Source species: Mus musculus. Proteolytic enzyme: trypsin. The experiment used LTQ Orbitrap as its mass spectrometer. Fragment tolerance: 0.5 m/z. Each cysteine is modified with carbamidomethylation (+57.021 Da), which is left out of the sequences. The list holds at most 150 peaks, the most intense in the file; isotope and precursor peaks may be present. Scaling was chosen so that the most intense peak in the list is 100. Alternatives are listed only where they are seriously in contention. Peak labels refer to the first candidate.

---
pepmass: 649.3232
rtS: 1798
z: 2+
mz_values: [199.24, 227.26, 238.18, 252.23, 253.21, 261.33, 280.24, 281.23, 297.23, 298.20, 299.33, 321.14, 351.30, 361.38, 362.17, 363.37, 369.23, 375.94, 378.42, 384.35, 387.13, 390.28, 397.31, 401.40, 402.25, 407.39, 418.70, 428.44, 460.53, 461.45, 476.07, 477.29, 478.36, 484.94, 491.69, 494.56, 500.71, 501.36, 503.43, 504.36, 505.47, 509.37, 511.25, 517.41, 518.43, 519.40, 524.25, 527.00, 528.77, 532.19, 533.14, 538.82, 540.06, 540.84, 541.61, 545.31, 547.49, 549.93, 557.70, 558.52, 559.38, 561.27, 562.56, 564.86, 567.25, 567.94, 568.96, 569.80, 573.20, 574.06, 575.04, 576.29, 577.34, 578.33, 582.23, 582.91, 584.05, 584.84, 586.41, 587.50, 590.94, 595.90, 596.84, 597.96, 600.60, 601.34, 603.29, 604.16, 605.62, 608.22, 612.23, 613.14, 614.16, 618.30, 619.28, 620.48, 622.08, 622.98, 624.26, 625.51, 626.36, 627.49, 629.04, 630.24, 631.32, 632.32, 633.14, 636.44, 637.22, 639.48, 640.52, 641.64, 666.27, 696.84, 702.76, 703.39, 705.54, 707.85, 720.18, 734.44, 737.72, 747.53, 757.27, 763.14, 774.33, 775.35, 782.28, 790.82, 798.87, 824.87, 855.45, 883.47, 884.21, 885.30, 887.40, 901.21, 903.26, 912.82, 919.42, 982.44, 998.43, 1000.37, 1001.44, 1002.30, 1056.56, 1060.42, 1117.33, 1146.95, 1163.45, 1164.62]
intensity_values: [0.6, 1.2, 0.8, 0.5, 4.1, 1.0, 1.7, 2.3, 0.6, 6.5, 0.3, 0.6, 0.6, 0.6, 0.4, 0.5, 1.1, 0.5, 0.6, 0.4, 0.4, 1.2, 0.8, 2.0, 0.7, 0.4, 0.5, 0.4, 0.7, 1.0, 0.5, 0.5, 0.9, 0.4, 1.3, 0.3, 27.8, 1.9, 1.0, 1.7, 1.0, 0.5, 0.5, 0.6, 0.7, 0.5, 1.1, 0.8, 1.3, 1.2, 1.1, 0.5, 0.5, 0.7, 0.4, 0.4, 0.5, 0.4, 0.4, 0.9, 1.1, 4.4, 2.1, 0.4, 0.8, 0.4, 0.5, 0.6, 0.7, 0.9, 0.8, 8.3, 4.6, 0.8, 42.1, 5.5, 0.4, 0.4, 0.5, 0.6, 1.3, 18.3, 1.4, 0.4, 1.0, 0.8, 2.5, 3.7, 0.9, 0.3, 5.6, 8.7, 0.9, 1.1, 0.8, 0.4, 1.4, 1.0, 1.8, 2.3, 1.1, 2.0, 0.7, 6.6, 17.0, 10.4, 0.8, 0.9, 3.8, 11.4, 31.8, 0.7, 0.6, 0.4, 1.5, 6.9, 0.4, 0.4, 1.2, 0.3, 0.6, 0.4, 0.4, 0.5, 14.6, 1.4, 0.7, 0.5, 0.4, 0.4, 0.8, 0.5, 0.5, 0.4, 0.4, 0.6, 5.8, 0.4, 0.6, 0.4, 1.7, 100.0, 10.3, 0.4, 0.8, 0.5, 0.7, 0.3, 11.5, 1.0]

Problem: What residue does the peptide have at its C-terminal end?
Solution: R, arginine.

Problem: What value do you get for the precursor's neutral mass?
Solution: Result 1296.632 Da; calc: (m/z − 1.00728) × 2.

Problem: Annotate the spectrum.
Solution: 401.40 [y3] | 561.27 [y4] | 703.39 [y6] | 774.33 [y7] | 903.26 [y8] | 1000.37 [y9] | 500.71 [y9++] | 1163.45 [y10] | 582.23 [y10++] | 298.20 [b2] | 281.23 [b2-NH3] | 640.52 [precursor-H2O++] | 402.25 [y3 isotope] | 775.35 [y7 isotope] | 1001.44 [y9 isotope] | 1164.62 [y10 isotope]

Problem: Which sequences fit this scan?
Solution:
1) K(+6)YPEAAACYGR(+6), probability 99%

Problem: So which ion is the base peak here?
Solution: m/z 1000.37 is due to y9, that is, the last 9 residues (PEAAACYGR), charge 1+.

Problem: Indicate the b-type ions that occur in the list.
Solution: b2.

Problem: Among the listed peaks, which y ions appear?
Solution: y3, y4, y6, y7, y8, y9 and y10.